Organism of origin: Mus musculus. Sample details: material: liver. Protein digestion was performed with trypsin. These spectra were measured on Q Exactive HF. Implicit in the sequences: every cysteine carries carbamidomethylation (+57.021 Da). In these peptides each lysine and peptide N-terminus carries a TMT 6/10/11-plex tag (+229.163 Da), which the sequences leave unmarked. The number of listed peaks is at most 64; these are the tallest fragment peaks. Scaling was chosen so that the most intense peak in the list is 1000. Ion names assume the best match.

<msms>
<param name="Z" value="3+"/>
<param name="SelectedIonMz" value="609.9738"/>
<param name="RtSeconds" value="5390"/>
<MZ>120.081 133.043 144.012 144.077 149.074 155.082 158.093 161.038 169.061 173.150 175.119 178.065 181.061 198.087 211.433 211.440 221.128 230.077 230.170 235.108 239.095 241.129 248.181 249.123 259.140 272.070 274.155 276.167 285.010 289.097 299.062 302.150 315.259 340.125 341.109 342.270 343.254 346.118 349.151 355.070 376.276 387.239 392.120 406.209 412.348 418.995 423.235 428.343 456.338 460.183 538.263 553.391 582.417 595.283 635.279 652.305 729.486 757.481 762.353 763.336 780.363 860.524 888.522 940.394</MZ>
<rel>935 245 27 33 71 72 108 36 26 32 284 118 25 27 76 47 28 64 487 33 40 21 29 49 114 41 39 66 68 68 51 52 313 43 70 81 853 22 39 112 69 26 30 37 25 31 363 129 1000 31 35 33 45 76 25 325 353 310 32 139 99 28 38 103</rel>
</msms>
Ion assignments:
175.119: y1 +R
276.167: y2 +T
423.235: y3 +F
538.263: y4 +D
595.283: y5 +G
652.305: y6 +G
780.363: y7 +Q
940.394: y8 +C
343.254: b1 +I
456.338: b2 +I
553.391: b3 +P
757.481: b5 +GF
888.522: b6 +M
158.093: y1-NH3
259.140: y2-NH3
406.209: y3-NH3
635.279: y6-NH3
762.353: y7-H2O
763.336: y7-NH3
315.259: a1
428.343: a2
729.486: a5
860.524: a6
155.082: int(PG)
221.128: int(FT-CO)
230.077: int(GGD)
249.123: int(FT)
289.097: int(CQ)
302.150: int(PGF)
346.118: int(CQG)
120.081: imm. F
133.043: imm. C(cam)
230.170: intact tag
Sequences that fit:
* IIPGFMCQGGDFTR (confident)
Chemical formula: C78[13C]4H127N20[15N]O22S2
Explained intensity: 83%
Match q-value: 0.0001
Protein: Peptidyl-prolyl cis-trans isomerase A (Ppia, P17742)
Location: 56-69
Protein's organism: Mus musculus
Measured neutral mass: 1826.900 Da